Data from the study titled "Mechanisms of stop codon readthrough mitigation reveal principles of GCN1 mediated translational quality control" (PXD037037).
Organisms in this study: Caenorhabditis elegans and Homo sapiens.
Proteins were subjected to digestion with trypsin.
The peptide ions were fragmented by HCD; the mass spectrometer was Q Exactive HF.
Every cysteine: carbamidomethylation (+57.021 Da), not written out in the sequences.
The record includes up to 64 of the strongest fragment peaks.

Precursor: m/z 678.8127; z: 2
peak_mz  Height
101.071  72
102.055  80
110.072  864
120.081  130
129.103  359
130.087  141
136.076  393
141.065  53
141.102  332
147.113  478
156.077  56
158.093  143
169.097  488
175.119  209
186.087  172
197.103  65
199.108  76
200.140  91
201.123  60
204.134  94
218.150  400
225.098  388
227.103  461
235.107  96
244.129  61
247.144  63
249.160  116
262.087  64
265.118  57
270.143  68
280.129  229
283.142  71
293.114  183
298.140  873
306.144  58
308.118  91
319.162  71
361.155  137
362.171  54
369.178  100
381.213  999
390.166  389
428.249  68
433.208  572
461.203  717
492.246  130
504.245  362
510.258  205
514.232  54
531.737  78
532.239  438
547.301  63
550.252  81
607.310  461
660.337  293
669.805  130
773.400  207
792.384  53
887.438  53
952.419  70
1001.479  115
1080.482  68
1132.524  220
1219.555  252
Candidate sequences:
1. HSMNNPEMLQR	0.99
Modifications: none; Monoisotopic mass: 1355.6074 Da; Precursor mass error: +2.5 ppm; Share of listed intensity explained: 21%; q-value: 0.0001; Source protein: RRM domain-containing protein (sup-26, D5MCR3); Species: Caenorhabditis elegans; Measured neutral mass: 1355.611 Da
Annotated peaks:
- 175.119: y1
- 547.301: y4
- 773.400: y6
- 887.438: y7
- 1001.479: y8
- 1132.524: y9
- 1219.555: y10
- 225.098: b2
- 158.093: y1-17
- 492.246: y8-18^2+
- 197.103: a2
- 669.805: p-18^2+
- 101.071: Imm-Q
- 102.055: Imm-E
- 110.072: Imm-H